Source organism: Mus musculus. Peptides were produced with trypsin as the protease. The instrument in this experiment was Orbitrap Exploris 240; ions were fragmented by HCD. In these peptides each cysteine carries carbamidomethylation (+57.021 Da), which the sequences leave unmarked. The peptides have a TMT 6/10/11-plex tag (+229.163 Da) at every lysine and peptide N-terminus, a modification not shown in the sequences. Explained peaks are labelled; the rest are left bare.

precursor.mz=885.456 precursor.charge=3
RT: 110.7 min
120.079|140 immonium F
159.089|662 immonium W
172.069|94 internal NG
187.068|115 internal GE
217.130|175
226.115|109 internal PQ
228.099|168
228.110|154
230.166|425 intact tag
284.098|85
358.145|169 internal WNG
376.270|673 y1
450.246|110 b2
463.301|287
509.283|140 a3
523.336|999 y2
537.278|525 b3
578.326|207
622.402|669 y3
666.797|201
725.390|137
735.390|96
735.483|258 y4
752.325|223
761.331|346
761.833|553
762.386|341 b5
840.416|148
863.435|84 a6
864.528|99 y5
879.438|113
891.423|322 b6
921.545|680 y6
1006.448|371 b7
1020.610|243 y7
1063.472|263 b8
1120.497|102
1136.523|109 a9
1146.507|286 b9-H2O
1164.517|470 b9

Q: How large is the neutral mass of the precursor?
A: Neutral mass: 2653.346 Da; formula: (m/z − 1.00728) × 3.

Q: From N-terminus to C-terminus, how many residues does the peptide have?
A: The peptide is 20 residues long.

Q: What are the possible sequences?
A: YGSPQEDGTWNGLVGELVFK
How sure: high

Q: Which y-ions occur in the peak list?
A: y1, y2, y3, y4, y5, y6 and y7.

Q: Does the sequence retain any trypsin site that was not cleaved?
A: Missed sites: 0.

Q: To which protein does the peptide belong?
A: Glutamate receptor ionotropic, delta-2 (Grid2, Q61625), residues 496 to 515.